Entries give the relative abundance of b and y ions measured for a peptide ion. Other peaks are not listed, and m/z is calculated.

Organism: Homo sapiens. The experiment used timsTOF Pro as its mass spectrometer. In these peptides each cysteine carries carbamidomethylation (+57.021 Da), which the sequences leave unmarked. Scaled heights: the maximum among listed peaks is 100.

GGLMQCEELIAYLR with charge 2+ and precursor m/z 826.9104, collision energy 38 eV
[
    peak 228.1343 70 = b3
    peak 288.2030 51 = y2
    peak 359.1747 60 = b4
    peak 451.2664 88 = y3
    peak 522.3035 96 = y4
    peak 635.3875 50 = y5
    peak 647.2640 56 = b6
    peak 748.4716 37 = y6
    peak 877.5142 47 = y7
    peak 905.3492 35 = b8
    peak 1006.5568 100 = y8
    peak 1018.4332 32 = b9
    peak 1131.5173 43 = b10
    peak 1166.5874 45 = y9
    peak 1202.5544 46 = b11
    peak 1294.6460 80 = y10
    peak 1425.6865 16 = y11
]

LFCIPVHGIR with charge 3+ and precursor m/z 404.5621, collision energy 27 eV
[
    peak 339.7059 71 = y6 2+
    peak 345.2245 47 = y3
    peak 421.1904 57 = b3
    peak 476.2633 91 = y8 2+
    peak 482.2834 71 = y4
    peak 581.3518 55 = y5
    peak 678.4045 100 = y6
    peak 791.4886 52 = y7
    peak 951.5193 36 = y8
]

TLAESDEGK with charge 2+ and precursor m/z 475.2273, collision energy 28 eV
[
    peak 333.1768 51 = y3
    peak 448.2038 39 = y4
    peak 535.2358 100 = y5
    peak 617.2777 34 = b6
    peak 664.2784 75 = y6
    peak 735.3156 64 = y7
]

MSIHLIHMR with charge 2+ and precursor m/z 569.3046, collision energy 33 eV
[
    peak 306.1594 10 = y2
    peak 443.2184 17 = y3
    peak 469.2228 24 = b4
    peak 556.3024 95 = y4
    peak 582.3068 15 = b5
    peak 669.3865 100 = y5
    peak 806.4454 72 = y6
    peak 832.4498 32 = b7
    peak 919.5295 24 = y7
    peak 963.4903 13 = b8
    peak 1006.5615 32 = y8
]

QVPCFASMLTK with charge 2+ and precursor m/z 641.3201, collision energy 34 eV
[
    peak 361.2445 79 = y3
    peak 492.2850 64 = y4
    peak 579.3171 44 = y5
    peak 650.3542 24 = y6
    peak 797.4226 45 = y7
    peak 957.4532 83 = y8
    peak 1054.5060 100 = y9
    peak 1153.5745 56 = y10
]

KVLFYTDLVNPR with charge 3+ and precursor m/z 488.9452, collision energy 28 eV
[
    peak 243.1452 100 = y4 2+
    peak 272.1717 38 = y2
    peak 341.2547 77 = b3
    peak 386.2146 98 = y3
    peak 485.2831 60 = y4
    peak 488.3231 41 = b4
    peak 489.2562 35 = y8 2+
    peak 598.3671 49 = y5
    peak 619.3324 39 = y10 2+
    peak 651.3865 71 = b5
    peak 713.3940 76 = y6
    peak 814.4418 49 = y7
    peak 867.4611 80 = b7
    peak 980.5452 27 = b8
]

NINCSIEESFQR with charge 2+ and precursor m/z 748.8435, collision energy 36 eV
[
    peak 228.1343 82 = b2
    peak 342.1772 100 = b3
    peak 502.2079 39 = b4
    peak 537.2780 55 = y4
    peak 589.2399 49 = b5
    peak 666.3206 63 = y5
    peak 795.3632 65 = y6
    peak 908.4472 66 = y7
    peak 960.4091 7 = b8
    peak 995.4792 90 = y8
    peak 1047.4412 56 = b9
    peak 1155.5099 41 = y9
    peak 1269.5529 37 = y10
]

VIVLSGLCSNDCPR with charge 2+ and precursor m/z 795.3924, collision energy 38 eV
[
    peak 213.1598 63 = b2
    peak 312.2282 100 = b3
    peak 425.3122 65 = b4
    peak 432.2024 40 = y3
    peak 547.2293 41 = y4
    peak 748.3043 38 = y6
    peak 908.3349 31 = y7
    peak 1021.4190 48 = y8
    peak 1078.4404 30 = y9
    peak 1165.4724 28 = y10
    peak 1278.5565 60 = y11
    peak 1377.6250 34 = y12
]

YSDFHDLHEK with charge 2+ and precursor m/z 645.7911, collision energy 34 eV
[
    peak 366.1296 91 = b3
    peak 413.2143 100 = y3
    peak 526.2984 46 = y4
    peak 641.3253 43 = y5
    peak 765.2839 53 = b6
    peak 778.3842 78 = y6
    peak 878.3679 45 = b7
    peak 925.4526 22 = y7
    peak 1127.5116 80 = y9
]

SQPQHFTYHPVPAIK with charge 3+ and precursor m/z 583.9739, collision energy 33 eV
[
    peak 363.1719 70 = b6 2+
    peak 428.2867 99 = y4
    peak 578.2681 67 = b5
    peak 612.2833 67 = b10 2+
    peak 624.4079 99 = y6
    peak 761.4669 68 = y7
    peak 826.3842 100 = b7
    peak 989.4476 73 = b8
    peak 1025.5779 94 = y9
]

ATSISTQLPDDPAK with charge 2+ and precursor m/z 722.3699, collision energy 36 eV
[
    peak 260.1241 56 = b3
    peak 373.2082 85 = b4
    peak 430.2296 48 = y4
    peak 545.2566 57 = y5
    peak 642.3093 73 = y6
    peak 689.3464 55 = b7
    peak 755.3934 45 = y7
    peak 802.4305 100 = b8
    peak 883.4520 41 = y8
    peak 984.4996 72 = y9
    peak 1071.5317 46 = y10
    peak 1271.6478 30 = y12
]

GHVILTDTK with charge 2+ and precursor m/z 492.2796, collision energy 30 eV
[
    peak 248.1605 57 = y2
    peak 294.1561 53 = b3
    peak 363.1874 32 = y3
    peak 407.2401 54 = b4
    peak 464.2351 53 = y4
    peak 577.3192 38 = y5
    peak 621.3719 27 = b6
    peak 690.4033 100 = y6
    peak 736.3988 40 = b7
    peak 789.4716 23 = y7
    peak 837.4465 23 = b8
]

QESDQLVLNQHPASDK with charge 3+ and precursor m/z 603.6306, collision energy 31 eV
[
    peak 448.7147 81 = y8 2+
    peak 460.1674 49 = b4
    peak 517.2617 33 = y5
    peak 554.7909 97 = y10 2+
    peak 611.3329 75 = y11 2+
    peak 654.3206 65 = y6
    peak 675.3622 37 = y12 2+
    peak 701.3101 35 = b6
    peak 732.8757 100 = y13 2+
    peak 782.3792 34 = y7
    peak 896.4221 68 = y8
    peak 1009.5062 60 = y9
    peak 1108.5746 30 = y10
    peak 1221.6586 13 = y11
]

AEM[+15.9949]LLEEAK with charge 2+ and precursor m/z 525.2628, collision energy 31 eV
[
    peak 347.1925 55 = y3
    peak 348.1224 65 = b3
    peak 476.2351 97 = y4
    peak 589.3192 62 = y5
    peak 702.4033 54 = y6
    peak 703.3331 95 = b6
    peak 832.3757 19 = b7
    peak 849.4387 100 = y7
    peak 978.4812 9 = y8
]